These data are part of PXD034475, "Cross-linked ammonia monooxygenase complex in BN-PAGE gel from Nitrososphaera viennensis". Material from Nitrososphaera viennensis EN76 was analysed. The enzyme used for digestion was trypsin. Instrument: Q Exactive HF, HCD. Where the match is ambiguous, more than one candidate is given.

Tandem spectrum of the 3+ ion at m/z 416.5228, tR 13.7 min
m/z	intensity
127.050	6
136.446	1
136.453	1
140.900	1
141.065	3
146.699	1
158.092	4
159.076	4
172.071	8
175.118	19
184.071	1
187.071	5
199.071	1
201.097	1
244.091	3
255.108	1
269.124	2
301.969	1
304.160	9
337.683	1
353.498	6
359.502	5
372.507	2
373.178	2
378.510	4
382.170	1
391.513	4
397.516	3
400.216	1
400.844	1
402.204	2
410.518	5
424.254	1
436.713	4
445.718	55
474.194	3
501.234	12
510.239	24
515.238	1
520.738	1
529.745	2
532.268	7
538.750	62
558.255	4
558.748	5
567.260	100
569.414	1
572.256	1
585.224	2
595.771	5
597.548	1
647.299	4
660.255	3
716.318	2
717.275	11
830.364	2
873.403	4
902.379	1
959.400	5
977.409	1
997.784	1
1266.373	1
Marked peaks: y1-NH3 158.092; int(GE-CO) 159.076; b3 172.071; y1 175.118; int(GE) 187.071; int(GGE) 244.091; y2 304.160; y9+++ 359.502; y10+++ 378.510; y11+++ 397.516; y3-NH3 400.216; y6++ 402.204; parent-H2O+++ 410.518; y7-H2O++ 436.713; y7++ 445.718; int(SRDD) 474.194; y8-H2O++ 501.234; y8++ 510.239; y9-H2O++ 529.745; y4 532.268; y9++ 538.750; y10-H2O++ 558.255; y10-NH3++ 558.748; y10++ 567.260; y11++ 595.771; y5 647.299; y7-NH3 873.403
Leading candidate: GGGGESRDDIER (confident, 99%)
Chemical formula: C47H78N18O22
Mass error: -5.8 ppm
Backbone bonds with an ion: 10 of 11
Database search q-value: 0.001
Specificity: one end was not made by the enzyme
Residues whose order the peaks leave open: D9-I10